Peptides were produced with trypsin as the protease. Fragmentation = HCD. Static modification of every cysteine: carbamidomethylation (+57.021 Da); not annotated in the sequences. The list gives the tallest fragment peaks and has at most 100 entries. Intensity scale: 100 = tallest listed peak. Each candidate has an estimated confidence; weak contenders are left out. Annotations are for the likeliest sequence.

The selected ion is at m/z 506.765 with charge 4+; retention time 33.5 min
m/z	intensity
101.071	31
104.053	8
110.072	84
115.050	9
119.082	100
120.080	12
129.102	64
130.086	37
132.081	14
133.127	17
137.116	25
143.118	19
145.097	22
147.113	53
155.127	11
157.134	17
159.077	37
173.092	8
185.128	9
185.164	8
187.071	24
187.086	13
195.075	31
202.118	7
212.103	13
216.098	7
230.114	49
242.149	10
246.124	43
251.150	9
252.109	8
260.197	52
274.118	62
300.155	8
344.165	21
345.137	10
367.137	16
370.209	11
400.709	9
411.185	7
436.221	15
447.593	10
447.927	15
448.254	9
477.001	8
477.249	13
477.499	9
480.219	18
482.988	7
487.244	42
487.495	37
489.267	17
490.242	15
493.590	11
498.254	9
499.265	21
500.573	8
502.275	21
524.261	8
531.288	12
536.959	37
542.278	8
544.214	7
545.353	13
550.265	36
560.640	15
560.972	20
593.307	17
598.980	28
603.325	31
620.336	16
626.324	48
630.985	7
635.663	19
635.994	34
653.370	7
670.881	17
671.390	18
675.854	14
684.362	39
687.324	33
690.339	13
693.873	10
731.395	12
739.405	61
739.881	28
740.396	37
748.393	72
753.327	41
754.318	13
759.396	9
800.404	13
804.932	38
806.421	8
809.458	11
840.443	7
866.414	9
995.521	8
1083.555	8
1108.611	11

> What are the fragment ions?
147.113 y1 +K, 436.221 y4 +TGM, 550.265 y5 +N, 687.324 y6 +H, 344.165 y6++, 800.404 y7 +L, 400.709 y7++, 1083.555 y10 +PSV, 542.278 y10++, 620.336 y11++ +R, 684.362 y12++ +Q, 748.393 y13++ +Q, 499.265 y13+++, 804.932 y14++ +L, 536.959 y14+++, 560.640 y15+++ +A, 598.980 y16+++ +D, 230.114 b2 +TQ, 345.137 b3 +D, 129.102 y1-H2O, 130.086 y1-NH3, 675.854 y12-NH3++, 739.881 y13-NH3++, 212.103 b2-H2O, 202.118 a2, 300.155 internal DAL, 370.209 internal LQQ, 101.071 imm(Q), 104.053 imm(M), 110.072 imm(H), 560.972 y15+++ M+1

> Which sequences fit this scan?
TQDALQQRPSVLHNTGMK [almost certain, 99%]

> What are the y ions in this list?
y1, y4, y5, y6, y7, y10, y11, y12, y13, y14, y15 and y16.

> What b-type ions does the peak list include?
b2 and b3.

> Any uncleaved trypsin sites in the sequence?
There are none.

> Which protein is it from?
Nuclear receptor corepressor 2 (NCOR2, Q9Y618), residues 1864 to 1881.